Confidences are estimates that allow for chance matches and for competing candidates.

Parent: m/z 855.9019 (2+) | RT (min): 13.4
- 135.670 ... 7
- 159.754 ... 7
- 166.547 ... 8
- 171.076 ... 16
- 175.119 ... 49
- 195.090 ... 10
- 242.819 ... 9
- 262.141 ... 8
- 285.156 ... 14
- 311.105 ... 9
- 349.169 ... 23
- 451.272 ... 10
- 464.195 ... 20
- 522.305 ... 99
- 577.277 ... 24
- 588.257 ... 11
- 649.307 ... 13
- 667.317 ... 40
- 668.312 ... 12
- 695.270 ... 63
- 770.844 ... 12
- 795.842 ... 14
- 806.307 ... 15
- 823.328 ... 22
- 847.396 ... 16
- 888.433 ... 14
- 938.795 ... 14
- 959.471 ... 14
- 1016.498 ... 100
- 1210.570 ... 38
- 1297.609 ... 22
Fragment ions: y1 +R 175.119, y3 +LY 451.272, y4 +A 522.305, y7 +NHD 888.433, y8 +A 959.471, y9 +G 1016.498, y10++ +H 577.277, y11 +G 1210.570, y12 +S 1297.609, y12++ 649.307, y14++ +NE 770.844, b3 +LGN 285.156, prec-NH3++ 847.396, GH internal 195.090
Proposed sequence: LGNESGHGANHDALYR
Confidence: almost certain, 99%
Theoretical neutral mass: 1709.7870 Da
Cleavages seen: 11 of 15
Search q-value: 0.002

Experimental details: Proteolytic enzyme: trypsin. Fragmentation used: HCD.